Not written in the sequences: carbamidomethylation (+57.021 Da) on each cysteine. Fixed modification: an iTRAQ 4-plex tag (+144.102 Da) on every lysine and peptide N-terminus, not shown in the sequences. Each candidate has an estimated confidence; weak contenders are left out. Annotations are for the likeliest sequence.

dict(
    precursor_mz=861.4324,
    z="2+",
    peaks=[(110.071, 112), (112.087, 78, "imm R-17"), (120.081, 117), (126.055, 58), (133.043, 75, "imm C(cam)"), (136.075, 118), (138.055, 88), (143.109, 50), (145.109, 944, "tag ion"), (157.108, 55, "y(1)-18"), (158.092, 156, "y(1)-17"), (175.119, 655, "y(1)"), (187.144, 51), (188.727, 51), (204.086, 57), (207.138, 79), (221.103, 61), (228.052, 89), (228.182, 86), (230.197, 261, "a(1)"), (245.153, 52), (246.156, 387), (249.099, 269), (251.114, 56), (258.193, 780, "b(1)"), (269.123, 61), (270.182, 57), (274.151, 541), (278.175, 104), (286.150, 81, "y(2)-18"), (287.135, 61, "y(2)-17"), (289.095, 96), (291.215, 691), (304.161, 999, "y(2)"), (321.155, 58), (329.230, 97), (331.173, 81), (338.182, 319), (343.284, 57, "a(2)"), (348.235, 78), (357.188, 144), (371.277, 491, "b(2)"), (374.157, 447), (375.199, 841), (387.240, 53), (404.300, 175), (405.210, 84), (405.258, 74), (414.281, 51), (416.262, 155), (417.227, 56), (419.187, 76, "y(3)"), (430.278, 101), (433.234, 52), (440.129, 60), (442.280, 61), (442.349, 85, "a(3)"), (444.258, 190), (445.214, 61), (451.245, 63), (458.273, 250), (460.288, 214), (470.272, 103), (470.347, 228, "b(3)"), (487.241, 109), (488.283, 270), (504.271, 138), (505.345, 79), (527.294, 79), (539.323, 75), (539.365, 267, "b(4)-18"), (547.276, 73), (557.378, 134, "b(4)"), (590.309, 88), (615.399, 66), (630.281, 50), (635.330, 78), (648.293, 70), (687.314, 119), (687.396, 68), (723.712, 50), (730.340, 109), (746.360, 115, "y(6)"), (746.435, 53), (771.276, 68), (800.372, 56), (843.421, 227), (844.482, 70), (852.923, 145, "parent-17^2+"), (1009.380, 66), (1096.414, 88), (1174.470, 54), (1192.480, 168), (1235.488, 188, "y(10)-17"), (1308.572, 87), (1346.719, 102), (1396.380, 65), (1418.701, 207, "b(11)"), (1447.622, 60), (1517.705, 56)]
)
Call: LLVSMCQGNRDER (confidence 99%)
Monoisotopic mass: 1720.8471 Da
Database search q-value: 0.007
Source protein: Annexin A7 (Anxa7, Q07076)
Protein positions: 297-309
Observed mass: 1720.850 Da
Stretches of unproven order: M5-Q7, G8-R10

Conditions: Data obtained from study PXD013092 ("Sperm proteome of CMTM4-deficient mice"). Origin (species): Mus musculus. Experimental condition: material: sperm; itraq mix: Cmtm4 knockout and wild type. Protease: trypsin. These spectra were measured on Q Exactive.